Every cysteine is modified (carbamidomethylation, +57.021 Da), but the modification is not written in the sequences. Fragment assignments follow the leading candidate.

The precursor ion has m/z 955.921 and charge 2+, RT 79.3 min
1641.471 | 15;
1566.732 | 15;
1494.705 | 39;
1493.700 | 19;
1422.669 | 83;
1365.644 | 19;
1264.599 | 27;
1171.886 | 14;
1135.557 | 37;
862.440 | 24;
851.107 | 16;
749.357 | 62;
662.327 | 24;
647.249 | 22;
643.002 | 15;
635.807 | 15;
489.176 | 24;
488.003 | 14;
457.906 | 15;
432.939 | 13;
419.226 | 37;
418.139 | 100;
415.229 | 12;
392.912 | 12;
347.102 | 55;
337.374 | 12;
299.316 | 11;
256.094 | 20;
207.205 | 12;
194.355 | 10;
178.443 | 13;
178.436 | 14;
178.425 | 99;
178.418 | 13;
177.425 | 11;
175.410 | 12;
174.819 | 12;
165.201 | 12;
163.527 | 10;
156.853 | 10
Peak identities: y4 = 419.226, y6 = 662.327, y7 = 749.357, y8 = 862.440, y10 = 1135.557, y11 = 1264.599, y12 = 1365.644, y13 = 1422.669, y14 = 1493.700, b3 = 347.102, b4 = 418.139, b5 = 489.176, b7 = 647.249
Top candidate: [Formyl]-SCAAAGTECLISGWGNTK (toss-up); else S[Formyl]CAAAGTECLISGWGNTK (long shot)
Protein: Trypsin (P00761); Protein's organism: Sus scrofa; Neutral mass: 1909.827 Da

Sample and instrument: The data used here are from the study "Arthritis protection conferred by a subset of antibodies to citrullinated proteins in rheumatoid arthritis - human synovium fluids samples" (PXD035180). Taxon: Homo sapiens. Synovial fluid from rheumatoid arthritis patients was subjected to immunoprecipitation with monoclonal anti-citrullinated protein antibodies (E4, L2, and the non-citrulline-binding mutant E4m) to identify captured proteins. Sample details: material: synovial fluid, immunoprecipitated; clinical group: rheumatoid arthritis. Protease: trypsin. Spectra from Orbitrap Fusion Lumos, fragmentation method HCD.